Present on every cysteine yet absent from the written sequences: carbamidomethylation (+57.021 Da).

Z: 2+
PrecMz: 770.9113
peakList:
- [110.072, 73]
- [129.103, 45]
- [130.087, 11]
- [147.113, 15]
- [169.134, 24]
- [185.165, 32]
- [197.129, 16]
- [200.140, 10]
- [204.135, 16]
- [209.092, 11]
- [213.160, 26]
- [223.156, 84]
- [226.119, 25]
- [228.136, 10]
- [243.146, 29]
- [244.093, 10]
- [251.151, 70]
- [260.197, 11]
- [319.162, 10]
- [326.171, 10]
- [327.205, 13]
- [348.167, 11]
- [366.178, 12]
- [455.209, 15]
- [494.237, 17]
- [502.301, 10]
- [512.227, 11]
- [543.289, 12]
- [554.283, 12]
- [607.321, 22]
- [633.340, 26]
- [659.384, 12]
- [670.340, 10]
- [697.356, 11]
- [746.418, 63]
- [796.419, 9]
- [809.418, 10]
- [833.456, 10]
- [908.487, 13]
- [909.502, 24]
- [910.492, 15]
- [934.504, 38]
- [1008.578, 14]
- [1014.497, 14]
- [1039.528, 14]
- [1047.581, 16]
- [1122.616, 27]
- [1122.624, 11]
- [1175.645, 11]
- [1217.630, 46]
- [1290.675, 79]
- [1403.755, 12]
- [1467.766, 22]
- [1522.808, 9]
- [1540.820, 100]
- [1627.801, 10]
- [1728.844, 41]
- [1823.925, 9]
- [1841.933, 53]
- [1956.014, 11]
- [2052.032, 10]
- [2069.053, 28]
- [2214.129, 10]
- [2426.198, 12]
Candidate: HIDQITTVMNQLK 99%
Calculated mass: 1539.8079 Da; Precursor error: +0.1 ppm; Intensity explained: 48%; Bonds covered: 11 of 12; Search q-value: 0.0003; Source protein: Thymidylate synthase (thyA, A0ABD0BTV1); Taxon: Enterobacter cloacae; Precursor neutral mass: 1539.808 Da; Residues whose order the peaks leave open: N10-Q11
Ion assignments:
p	1540.820
a2	223.156
y11	1290.675
immonium H	110.072
b2	251.151
y1-H2O	129.103
y8	934.504
y5	633.340
b5	607.321
b4	494.237
y9	1047.581
y1	147.113
b9	1039.528
b8	908.487
y12	1403.755
b3	366.178
y1-NH3	130.087
b3-H2O	348.167
y10	1175.645
y2	260.197
b7	809.418
y4	502.301
y7	833.456

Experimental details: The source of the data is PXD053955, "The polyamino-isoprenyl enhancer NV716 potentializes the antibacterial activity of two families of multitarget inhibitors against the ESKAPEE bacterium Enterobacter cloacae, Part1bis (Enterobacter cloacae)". The sample was sourced from Enterobacter cloacae. The sample: strain: ATCC 23355; material: cell lysate; extract: streptavidin enrichment of click-labelled proteins. Protein cleavage by trypsin. Data were collected on Q Exactive Plus. These are deconvoluted peaks, so an ion of higher charge, the precursor included, can appear at its 1+ m/z.